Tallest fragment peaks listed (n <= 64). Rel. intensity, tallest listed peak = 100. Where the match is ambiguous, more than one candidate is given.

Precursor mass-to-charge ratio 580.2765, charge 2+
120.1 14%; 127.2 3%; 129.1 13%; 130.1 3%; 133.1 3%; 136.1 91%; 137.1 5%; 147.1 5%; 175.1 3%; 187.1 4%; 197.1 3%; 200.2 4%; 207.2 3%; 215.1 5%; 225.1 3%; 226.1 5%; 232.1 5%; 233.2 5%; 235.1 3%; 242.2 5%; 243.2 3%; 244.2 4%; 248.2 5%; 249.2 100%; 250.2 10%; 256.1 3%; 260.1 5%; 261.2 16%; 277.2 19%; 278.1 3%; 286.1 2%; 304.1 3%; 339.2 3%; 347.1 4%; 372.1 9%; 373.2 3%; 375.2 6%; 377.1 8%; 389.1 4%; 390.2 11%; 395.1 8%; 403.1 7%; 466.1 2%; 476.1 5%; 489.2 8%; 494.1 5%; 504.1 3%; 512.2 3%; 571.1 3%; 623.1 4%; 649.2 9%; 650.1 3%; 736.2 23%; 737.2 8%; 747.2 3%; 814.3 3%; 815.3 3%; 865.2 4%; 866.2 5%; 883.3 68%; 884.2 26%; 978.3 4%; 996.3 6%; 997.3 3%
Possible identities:
1. YIFSC[+57.0215]VENK | almost certain
Mods: carbamidomethylation on C5
Formula: C52H78N12O16S
Calculated mass: 1158.5379 Da
Precursor mass error: +0.4 ppm
Share of listed intensity explained: 55%
Neutral mass: 1158.538 Da
Order not fixed by the main ion series: Y1-I2
Matched peaks:
ion	m/z
imm. F	120.1
y1-H2O	129.1
y1	147.1
a2	249.2
y2	261.2
b2	277.2
y3-H2O	372.1
y3	390.2
y4	489.2
y5	649.2
y5 iso1	650.1
y6	736.2
y6 iso1	737.2
y7-H2O	865.2
y7-NH3	866.2
y7	883.3
y7 iso1	884.2

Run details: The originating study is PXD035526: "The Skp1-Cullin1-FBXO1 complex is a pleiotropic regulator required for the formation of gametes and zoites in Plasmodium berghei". The sample under study is from Plasmodium berghei anka. The sample: strain: ANKA; extract: anti-HA co-immunoprecipitation. Fragment m/z values are accurate only to about 0.5.